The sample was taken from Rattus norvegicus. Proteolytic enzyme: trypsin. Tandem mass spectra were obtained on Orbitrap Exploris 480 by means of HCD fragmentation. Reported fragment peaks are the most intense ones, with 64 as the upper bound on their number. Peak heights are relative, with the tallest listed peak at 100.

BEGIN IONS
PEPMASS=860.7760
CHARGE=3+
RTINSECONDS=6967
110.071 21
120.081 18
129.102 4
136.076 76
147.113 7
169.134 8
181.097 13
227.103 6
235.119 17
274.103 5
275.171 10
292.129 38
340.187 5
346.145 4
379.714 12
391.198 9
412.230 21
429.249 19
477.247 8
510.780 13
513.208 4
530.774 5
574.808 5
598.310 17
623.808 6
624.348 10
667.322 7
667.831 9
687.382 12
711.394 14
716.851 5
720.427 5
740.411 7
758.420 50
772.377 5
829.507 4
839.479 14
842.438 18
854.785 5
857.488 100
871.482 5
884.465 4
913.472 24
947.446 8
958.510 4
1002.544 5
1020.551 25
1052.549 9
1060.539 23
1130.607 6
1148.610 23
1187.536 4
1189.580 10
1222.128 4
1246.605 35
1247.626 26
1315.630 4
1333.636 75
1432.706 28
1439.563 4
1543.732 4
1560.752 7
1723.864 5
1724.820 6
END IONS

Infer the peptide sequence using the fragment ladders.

The 3+ precursor at m/z 860.7760 corresponds to a neutral mass of 2579.306 Da.

Reading the y ions from the C-terminus, with water plus a proton (19.018) as the start:
y1 147.113: +128.095 = K
y ion 275.171: +128.058 = a gap that could be Q, or A + G
y ion 412.230: +137.059 = H
y ion 598.310: +186.080 = W
y ion 711.394: +113.084 = L/I
y ion 842.438: +131.044 = M
y ion 913.472: +71.034 = A
y ion 1060.539: +147.067 = F
y ion 1189.580: +129.041 = E
y ion 1246.605: +57.025 = G
y ion 1333.636: +87.031 = S
y ion 1432.706: +99.070 = V
y ion 1560.752: +128.046 = Q
Last y ion to whole peptide (MH+): 1019.56 = a gap (residues unknown)

Starting from a proton (1.007), the b series reads from the N-terminus:
b2 235.119: +234.112 = a gap that could be A + Y, or F + S, or H + P
b4 477.247: +242.128 = a gap that could be E + L/I, or K + N
b6 687.382: +210.135 = a gap that could be L/I + P
b7 758.420: +71.038 = A
b8 857.488: +99.068 = V
b9 1020.551: +163.063 = Y
b10 1148.610: +128.059 = Q

These singly charged ions give only part of the sequence: [gap 234.112][gap 242.128][gap 210.135]AVYQVSGEFAMLWH[gap 128.058]K. Any L could be I.

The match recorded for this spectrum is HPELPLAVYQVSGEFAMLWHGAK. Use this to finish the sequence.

HP accounts for the 234.112 gap (calc. 234.112).
EL accounts for the 242.128 gap (calc. 242.127).
PL accounts for the 210.135 gap (calc. 210.137).
GA accounts for the 128.058 gap (calc. 128.059).
Its calculated mass is 2579.300 Da, and the precursor gives 2579.306.

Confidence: confident, 99%
Labelled peaks:
mz,ion
147.113,y1+
275.171,y3+
412.230,y4+
598.310,y5+
711.394,y6+
842.438,y7+
913.472,y8+
1060.539,y9+
530.774,y9++
1189.580,y10+
1246.605,y11+
623.808,y11++
1333.636,y12+
667.322,y12++
1432.706,y13+
716.851,y13++
1560.752,y14+
1222.128,y22++
235.119,b2+
477.247,b4+
687.382,b6+
758.420,b7+
379.714,b7++
857.488,b8+
429.249,b8++
1020.551,b9+
510.780,b9++
1148.610,b10+
574.808,b10++
624.348,b11++
129.102,y1-H2O+
1315.630,y12-H2O+
1543.732,y14-NH3+
772.377,y14-NH3++
740.411,b7-H2O+
839.479,b8-H2O+
1002.544,b9-H2O+
1130.607,b10-H2O+
227.103,PE internal
274.103,SGE internal
292.129,YQ internal
340.187,PEL internal
391.198,VYQ internal
110.071,imm H
120.081,imm F
136.076,imm Y